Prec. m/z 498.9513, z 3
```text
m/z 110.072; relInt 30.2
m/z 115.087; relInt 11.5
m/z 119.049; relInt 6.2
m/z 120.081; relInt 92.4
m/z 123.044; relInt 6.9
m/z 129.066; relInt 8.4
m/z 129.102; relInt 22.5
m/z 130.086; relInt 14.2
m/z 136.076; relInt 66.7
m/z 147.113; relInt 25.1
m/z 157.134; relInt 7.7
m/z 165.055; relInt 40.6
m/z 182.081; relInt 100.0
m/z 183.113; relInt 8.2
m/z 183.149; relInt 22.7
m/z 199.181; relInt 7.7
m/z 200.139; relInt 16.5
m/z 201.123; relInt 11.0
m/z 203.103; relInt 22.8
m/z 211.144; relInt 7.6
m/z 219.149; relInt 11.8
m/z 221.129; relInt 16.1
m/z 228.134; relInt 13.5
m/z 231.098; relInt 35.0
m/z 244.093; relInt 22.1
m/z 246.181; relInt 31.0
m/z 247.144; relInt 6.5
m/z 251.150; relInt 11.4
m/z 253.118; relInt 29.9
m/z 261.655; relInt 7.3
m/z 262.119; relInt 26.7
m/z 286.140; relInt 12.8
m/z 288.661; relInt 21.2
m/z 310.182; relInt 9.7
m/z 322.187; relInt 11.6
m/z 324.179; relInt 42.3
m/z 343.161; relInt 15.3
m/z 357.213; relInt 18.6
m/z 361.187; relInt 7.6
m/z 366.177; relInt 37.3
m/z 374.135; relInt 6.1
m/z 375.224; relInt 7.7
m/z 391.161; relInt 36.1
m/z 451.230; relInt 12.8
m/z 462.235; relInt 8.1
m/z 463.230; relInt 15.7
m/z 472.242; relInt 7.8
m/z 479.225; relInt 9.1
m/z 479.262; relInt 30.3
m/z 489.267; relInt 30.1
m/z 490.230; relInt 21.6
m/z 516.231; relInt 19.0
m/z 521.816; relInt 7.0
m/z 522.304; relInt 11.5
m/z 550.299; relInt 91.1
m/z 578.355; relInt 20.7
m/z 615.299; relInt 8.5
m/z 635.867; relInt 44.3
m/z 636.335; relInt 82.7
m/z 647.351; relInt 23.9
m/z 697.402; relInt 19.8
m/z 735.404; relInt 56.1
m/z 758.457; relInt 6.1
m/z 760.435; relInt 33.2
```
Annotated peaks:
- F immonium, 120.081
- b5+, 550.299
- y5+, 636.335
- y6+, 735.404
- b6++, 324.179
- b3+, 366.177
- int. FNE, 391.161
- b7+, 760.435
- y2+, 246.181
- b4+, 479.262
- H immonium, 110.072
- y4+, 489.267
- int. FN, 262.119
- y1+, 147.113
- b6+, 647.351
- int. PI-CO, 183.149
- y1-H2O+, 129.102
- int. NE, 244.093
- int. VFNE, 490.230
- y3-H2O+, 357.213
- int. NEV, 343.161
- y1-NH3+, 130.086
- int. EHLA, 451.230
- int. VF-CO, 219.149
- int. HLA, 322.187
- a5+, 522.304
- int. HL, 251.150
- a2+, 201.123
- y4-NH3+, 472.242
- y3+, 375.224
- int. PI, 211.144
- int. VFN, 361.187
- int. VF, 247.144
Call: VEHLAPIVFNEVK
Estimated confidence: almost certain, 99%
Modified residues: none
Theoretical neutral mass: 1493.8242 Da
Mass error: +5.2 ppm
Matched intensity: 60%
Bond coverage: 10 of 12
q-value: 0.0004
Source protein: Citrate synthase (prpC, L7VRG3)
Species: Thermoclostridium stercorarium

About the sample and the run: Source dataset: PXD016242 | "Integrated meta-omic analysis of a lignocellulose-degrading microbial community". Conditions of this sample: organism: SEM1b microbial consortium (Ruminiclostridium thermocellum, Coprothermobacter proteolyticus, Methanothermobacter thermautotrophicus and others); material: cells from culture; medium: spruce cellulose medium; time: 38 h. The peptides come from proteins digested with trypsin. Tandem mass spectra were obtained on Q Exactive by means of HCD fragmentation.